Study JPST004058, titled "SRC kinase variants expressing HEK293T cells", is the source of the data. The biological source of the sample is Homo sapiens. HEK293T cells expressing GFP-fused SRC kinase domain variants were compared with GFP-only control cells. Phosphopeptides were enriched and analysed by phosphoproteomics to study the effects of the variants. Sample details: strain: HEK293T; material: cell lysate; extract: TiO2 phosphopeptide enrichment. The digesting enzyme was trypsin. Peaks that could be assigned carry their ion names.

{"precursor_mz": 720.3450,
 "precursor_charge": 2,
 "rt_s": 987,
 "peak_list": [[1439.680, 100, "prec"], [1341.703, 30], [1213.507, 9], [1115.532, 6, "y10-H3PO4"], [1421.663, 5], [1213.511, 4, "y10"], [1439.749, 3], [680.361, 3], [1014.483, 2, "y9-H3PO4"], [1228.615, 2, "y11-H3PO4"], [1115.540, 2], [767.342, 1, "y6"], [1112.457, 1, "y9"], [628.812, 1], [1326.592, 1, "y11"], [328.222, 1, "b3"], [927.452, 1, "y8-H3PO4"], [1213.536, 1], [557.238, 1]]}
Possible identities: {"LITSEEERS(+79.97)PAK": "90%"}
Modified residues: phosphorylation on S9 | Molecular formula: C57H99N16O25P | Calculated monoisotopic mass: 1438.6705 Da | Share of listed intensity explained: 69% | Backbone bonds with an ion: 4 of 11 | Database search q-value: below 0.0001 | Protein's organism: Homo sapiens | Order taken from the database: S4-E6, E7-K12